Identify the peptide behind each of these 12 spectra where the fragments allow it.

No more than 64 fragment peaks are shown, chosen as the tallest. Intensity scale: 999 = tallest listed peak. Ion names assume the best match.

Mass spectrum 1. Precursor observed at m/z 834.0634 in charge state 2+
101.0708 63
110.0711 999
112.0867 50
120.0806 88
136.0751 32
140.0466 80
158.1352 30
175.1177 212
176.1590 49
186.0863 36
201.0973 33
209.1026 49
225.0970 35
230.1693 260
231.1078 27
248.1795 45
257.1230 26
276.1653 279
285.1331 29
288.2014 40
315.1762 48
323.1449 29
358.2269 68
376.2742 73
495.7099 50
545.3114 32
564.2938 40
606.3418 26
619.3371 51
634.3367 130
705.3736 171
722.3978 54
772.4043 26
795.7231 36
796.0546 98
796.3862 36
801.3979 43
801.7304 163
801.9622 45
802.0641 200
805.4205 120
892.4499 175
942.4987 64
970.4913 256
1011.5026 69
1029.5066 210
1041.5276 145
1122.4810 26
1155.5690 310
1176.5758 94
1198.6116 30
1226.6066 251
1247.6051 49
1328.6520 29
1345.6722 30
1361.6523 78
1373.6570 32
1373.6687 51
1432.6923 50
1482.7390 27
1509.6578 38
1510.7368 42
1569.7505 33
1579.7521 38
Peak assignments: -
Top hit: no reliable match
Observed mass: 1666.112 Da

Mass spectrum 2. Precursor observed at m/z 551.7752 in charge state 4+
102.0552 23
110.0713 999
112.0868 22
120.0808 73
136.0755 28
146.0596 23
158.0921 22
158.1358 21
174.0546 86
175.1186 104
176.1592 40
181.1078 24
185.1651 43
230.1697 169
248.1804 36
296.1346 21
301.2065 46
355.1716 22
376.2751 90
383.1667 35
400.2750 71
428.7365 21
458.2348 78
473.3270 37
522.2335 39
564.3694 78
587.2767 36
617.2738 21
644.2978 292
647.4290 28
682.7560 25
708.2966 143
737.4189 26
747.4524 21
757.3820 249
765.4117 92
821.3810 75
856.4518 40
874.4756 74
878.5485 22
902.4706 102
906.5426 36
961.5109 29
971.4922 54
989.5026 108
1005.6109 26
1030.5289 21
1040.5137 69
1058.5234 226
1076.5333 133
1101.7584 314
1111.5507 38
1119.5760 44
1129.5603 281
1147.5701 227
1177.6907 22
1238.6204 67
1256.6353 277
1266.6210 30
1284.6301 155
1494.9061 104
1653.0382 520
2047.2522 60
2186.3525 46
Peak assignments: -
Top hit: unassigned
Observed mass: 2203.072 Da

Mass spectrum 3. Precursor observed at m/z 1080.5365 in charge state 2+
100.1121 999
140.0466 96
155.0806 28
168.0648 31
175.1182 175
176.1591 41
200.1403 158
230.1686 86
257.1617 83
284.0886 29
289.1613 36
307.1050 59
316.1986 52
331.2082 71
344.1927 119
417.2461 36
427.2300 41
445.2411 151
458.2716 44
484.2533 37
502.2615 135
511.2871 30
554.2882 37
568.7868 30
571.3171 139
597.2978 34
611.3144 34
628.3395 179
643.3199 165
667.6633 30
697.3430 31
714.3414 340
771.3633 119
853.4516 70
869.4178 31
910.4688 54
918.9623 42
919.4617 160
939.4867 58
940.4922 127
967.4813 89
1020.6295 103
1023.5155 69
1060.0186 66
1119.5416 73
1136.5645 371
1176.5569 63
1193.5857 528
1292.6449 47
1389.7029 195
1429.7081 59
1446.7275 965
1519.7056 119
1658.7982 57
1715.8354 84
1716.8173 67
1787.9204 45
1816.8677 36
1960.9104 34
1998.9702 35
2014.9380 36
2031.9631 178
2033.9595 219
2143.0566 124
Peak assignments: -
Top hit: no peptide assigned
Observed mass: 2159.058 Da

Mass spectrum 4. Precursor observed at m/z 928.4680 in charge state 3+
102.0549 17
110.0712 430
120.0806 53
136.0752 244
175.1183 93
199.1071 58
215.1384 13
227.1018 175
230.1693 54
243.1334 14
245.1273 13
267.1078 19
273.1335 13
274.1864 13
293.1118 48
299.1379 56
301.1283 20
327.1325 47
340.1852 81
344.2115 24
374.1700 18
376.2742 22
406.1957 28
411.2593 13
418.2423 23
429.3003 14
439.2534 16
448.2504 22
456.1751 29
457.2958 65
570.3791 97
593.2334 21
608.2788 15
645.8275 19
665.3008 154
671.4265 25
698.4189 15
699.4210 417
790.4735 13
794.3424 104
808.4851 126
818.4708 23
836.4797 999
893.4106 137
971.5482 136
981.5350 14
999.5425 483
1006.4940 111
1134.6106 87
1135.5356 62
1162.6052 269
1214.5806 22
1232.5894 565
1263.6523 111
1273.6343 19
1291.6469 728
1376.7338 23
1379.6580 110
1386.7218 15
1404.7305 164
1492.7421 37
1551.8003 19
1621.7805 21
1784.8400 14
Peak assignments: -
Top hit: no peptide assigned
Observed mass: 2782.382 Da

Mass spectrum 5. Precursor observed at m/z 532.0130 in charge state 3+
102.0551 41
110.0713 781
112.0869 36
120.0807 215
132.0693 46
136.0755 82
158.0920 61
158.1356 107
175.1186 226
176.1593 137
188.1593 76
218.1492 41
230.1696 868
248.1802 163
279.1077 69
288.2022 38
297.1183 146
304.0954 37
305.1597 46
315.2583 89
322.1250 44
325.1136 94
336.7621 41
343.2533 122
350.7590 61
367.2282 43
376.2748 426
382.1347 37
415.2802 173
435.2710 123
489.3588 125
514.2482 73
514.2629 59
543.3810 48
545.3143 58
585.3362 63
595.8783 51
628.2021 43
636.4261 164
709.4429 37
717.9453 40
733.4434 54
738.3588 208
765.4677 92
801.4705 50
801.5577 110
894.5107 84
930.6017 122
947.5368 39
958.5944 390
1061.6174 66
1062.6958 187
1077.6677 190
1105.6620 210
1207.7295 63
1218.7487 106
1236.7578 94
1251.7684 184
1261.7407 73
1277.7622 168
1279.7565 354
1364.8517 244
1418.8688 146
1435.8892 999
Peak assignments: [(376.2748, "y1 +K[TMT6plex]"), (636.4261, "y3 +IF"), (765.4677, "y4 +E"), (894.5107, "y5 +E"), (1251.7684, "y6 +K[TMT6plex]"), (343.2533, "b1 +[TMT6plex]-L"), (350.7590, "b2 2+ +K[TMT6plex]"), (415.2802, "b3 2+ +E"), (958.5944, "b4 +E"), (1218.7487, "b6 +IF"), (315.2583, "a1"), (801.5577, "a3"), (930.6017, "a4"), (102.0551, "immonium E"), (120.0807, "immonium F"), (230.1696, "tag ion")]
Top hit: [TMT6plex]-LK[TMT6plex]EEIFK[TMT6plex]
Confidence: 50%
Alternatives: [TMT6plex]-LK[TMT6plex]EEFIK[TMT6plex] [20%]; anything else [30%]
Observed mass: 1593.017 Da

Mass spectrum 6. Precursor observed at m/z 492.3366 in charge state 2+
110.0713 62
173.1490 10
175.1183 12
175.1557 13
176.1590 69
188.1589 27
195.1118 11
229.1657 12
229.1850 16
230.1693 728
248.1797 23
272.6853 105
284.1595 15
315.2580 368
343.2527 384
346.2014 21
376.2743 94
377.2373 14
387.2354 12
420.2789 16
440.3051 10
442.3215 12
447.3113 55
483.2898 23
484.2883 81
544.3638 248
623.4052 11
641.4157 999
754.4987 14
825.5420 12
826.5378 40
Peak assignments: -
Top hit: unidentified
Observed mass: 982.659 Da

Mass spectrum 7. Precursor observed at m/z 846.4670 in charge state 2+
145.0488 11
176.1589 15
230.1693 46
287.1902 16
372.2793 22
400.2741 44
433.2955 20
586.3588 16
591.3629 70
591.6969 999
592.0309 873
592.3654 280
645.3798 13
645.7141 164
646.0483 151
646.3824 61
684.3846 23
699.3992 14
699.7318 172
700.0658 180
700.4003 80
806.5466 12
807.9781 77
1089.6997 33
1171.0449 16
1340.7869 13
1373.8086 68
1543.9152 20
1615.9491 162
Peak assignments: -
Top hit: none found
Observed mass: 1690.919 Da

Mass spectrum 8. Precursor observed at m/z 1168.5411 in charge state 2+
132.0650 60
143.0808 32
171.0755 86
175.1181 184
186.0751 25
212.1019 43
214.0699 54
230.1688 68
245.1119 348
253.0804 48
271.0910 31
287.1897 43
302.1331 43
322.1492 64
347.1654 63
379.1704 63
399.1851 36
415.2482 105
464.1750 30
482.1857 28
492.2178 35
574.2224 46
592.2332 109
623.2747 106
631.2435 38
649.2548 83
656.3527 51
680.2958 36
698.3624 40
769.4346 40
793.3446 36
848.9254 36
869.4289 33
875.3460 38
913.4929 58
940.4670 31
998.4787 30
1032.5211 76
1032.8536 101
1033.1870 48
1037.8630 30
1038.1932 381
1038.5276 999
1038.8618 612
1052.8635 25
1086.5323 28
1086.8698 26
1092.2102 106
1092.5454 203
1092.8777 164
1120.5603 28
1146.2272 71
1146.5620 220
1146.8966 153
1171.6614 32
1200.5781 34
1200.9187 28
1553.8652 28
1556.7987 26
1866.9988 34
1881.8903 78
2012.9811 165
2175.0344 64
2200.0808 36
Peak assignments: -
Top hit: no reliable match
Observed mass: 2335.068 Da

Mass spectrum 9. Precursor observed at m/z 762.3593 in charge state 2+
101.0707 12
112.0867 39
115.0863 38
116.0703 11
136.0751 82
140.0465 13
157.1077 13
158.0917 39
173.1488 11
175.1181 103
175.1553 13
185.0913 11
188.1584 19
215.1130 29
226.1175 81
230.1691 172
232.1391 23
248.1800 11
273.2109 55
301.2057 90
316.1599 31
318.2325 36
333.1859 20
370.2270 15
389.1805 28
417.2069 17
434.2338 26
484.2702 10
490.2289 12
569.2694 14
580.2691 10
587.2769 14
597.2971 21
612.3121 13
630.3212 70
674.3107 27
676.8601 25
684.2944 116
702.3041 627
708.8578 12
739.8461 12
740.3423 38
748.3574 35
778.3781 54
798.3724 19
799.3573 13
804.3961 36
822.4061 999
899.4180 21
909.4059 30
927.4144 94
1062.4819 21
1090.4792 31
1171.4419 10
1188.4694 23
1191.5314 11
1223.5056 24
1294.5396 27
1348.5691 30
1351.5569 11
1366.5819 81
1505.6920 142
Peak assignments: -
Top hit: none found
Observed mass: 1522.704 Da

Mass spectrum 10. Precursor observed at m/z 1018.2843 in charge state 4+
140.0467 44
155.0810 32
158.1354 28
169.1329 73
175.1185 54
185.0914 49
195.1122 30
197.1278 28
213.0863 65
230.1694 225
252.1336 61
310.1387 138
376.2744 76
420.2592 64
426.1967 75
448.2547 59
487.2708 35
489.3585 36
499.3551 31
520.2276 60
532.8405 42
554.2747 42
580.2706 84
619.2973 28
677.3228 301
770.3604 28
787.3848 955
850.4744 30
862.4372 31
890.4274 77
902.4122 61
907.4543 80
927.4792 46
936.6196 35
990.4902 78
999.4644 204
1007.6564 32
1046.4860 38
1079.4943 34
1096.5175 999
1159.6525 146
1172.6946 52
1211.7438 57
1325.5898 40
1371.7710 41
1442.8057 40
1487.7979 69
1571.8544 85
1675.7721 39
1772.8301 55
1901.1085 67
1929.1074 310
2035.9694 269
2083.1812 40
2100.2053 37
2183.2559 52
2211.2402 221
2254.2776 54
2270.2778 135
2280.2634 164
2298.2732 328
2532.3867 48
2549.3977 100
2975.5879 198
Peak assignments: -
Top hit: unidentified
Observed mass: 4069.108 Da

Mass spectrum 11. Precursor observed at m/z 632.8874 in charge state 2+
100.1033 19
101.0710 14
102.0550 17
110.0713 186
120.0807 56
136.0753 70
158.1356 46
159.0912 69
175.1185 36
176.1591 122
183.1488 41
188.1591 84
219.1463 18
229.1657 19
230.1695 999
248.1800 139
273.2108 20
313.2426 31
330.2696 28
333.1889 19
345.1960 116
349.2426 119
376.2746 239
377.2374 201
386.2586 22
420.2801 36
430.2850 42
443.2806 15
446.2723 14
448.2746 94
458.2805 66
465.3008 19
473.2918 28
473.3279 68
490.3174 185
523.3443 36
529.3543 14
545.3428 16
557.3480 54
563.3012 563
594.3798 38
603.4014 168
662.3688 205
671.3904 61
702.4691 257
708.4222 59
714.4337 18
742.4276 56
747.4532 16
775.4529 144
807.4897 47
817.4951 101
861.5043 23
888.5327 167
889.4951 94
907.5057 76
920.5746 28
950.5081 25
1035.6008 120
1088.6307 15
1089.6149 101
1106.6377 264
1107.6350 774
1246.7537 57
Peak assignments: [(376.2746, "y1 +K[TMT6plex]"), (490.3174, "y2 +N"), (603.4014, "y3 +L"), (702.4691, "y4 +V"), (817.4951, "y5 +D"), (888.5327, "y6 +A"), (377.2374, "b1 +[TMT6plex]-F"), (448.2746, "b2 +A"), (563.3012, "b3 +D"), (662.3688, "b4 +V"), (775.4529, "b5 +L"), (889.4951, "b6 +N"), (473.2918, "y2-NH3"), (349.2426, "a1"), (420.2801, "a2"), (747.4532, "a5"), (861.5043, "a6"), (120.0807, "immonium F"), (230.1695, "tag ion")]
Top hit: [TMT6plex]-FADVLNK[TMT6plex]
Confidence: 95%
Modifications: a TMT 6/10/11-plex tag on the N-terminus and a TMT 6/10/11-plex tag on K7 | Precursor mass error: +0.8 ppm | Backbone bonds with an ion: 6 of 6 | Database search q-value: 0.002 | Observed mass: 1263.760 Da | Residues whose order the peaks leave open: none

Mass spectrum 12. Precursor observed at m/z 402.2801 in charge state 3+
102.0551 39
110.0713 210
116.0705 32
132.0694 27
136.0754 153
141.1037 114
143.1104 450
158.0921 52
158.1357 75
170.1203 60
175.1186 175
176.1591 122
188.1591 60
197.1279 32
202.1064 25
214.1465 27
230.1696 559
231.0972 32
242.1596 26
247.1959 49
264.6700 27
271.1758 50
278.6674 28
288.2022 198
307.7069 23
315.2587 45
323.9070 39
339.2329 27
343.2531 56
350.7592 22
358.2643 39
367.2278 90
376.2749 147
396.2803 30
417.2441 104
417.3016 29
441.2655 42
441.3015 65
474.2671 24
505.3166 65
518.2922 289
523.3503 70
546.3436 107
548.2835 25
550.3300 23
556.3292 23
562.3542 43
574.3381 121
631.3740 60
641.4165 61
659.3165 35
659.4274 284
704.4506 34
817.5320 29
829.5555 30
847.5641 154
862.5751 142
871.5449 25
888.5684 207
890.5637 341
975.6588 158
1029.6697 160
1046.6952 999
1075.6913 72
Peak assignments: -
Top hit: not identified
Observed mass: 1203.818 Da

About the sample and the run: Organism of origin: Nematostella vectensis. The digestion used trypsin. Acquired on Q Exactive.